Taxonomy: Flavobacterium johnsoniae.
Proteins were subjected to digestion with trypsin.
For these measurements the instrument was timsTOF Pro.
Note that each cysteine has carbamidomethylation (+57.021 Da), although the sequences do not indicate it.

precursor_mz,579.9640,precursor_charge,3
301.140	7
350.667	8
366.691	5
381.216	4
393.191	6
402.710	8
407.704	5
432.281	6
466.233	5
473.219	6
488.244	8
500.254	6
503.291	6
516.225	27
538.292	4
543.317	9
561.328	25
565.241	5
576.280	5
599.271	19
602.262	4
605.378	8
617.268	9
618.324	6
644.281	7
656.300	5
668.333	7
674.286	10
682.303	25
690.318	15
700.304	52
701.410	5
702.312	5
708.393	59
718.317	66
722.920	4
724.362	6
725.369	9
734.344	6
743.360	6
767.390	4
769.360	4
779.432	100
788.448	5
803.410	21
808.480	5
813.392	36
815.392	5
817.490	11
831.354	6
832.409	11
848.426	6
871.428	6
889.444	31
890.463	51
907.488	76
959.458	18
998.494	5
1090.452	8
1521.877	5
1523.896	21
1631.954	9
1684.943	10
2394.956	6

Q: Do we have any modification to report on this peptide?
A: No modifications to list.

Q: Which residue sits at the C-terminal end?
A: Lysine, i.e. K.

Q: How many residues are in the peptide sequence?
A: Residue count: 16.

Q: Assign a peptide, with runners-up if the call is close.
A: SGYHATTIQAFESVVK
Conf.: near certain, 99%

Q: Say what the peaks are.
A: 779.432 y7+; 907.488 y8+; 718.317 b7+; 708.393 y6+; 700.304 b7-H2O+; 890.463 y8-NH3+; 813.392 b8-H2O+; 516.225 b5+; 561.328 y5+; 959.458 b9+; 690.318 a7+; 543.317 y5-H2O+; 617.268 b6+; 432.281 y4+; 381.216 y7-H2O++

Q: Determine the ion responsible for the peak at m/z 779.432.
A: The signal at m/z 779.432 is annotated y7+: the last 7 residues (AFESVVK), charge 1+.

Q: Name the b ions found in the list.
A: b5, b6, b7 and b9.

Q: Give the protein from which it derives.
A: Aminopeptidase N (SAMN05444388_101383, A0A1M5GEV9), residues 600 to 615.

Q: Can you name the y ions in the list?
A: y4, y5, y6, y7 and y8.